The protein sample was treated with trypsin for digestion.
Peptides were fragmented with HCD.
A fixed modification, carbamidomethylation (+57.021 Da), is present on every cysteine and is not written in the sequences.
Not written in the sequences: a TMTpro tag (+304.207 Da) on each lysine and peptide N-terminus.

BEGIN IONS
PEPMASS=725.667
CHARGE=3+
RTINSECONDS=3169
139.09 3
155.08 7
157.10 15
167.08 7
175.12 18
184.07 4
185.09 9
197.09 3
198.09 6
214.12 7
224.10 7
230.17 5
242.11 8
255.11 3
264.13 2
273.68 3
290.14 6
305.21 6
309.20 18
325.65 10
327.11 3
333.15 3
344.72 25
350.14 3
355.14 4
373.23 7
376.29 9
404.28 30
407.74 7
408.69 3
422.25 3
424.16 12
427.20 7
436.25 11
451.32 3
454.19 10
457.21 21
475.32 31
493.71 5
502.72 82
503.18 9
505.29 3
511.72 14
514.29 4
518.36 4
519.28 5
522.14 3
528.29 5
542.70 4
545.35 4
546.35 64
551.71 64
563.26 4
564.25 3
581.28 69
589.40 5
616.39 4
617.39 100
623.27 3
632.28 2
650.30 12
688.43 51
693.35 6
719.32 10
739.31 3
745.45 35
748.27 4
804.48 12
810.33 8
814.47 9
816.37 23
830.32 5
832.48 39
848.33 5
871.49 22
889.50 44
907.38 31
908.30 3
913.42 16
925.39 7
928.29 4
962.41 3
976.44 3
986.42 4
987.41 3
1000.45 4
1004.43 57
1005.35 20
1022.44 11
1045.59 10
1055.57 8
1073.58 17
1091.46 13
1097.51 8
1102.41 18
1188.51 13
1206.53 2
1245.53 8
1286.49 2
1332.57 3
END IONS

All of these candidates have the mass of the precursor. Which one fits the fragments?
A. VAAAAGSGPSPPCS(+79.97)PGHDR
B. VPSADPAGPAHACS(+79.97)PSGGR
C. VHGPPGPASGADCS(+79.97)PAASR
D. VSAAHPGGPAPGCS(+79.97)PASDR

Answer: A

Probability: 99%
Assignments: y1 at 175.12, y2 at 290.14, y3 at 427.20, y5 at 581.28, y6 at 748.27, y7 at 908.30, y8 at 1005.35, y8²⁺ at 503.18, y9 at 1102.41, y9²⁺ at 551.71, y11 at 1286.49, b1 at 404.28, b2 at 475.32, b3 at 546.35, b4 at 617.39, b5 at 688.43, b6 at 745.45, b7 at 832.48, b8 at 889.50, b10 at 1073.58, y5-H2O at 563.26, y5-NH3 at 564.25, y6-H3PO4 at 650.30, y6-H3PO4²⁺ at 325.65, y7-H3PO4 at 810.33, y8-H3PO4 at 907.38, y8-H3PO4²⁺ at 454.19, y9-H3PO4 at 1004.43, y9-H3PO4²⁺ at 502.72, y9-H2O²⁺ at 542.70, y10-H3PO4 at 1091.46, y11-H3PO4 at 1188.51, y12-H3PO4 at 1245.53, y12-H3PO4²⁺ at 623.27, y13-H3PO4 at 1332.57, b7-H2O at 814.47, b8-H2O at 871.49, b10-H2O at 1055.57, a1 at 376.29, a3 at 518.36, a4 at 589.40, a7 at 804.48, a10 at 1045.59, internal-GP at 155.08, internal-PS-CO at 157.10, internal-PS-H2O at 167.08, internal-PS at 185.09, internal-AAA at 214.12, internal-SGP-H2O at 224.10, internal-SGP at 242.11, internal-PPC at 355.14, internal-PPCS(+79.97) at 522.14, cleaved tag at 305.21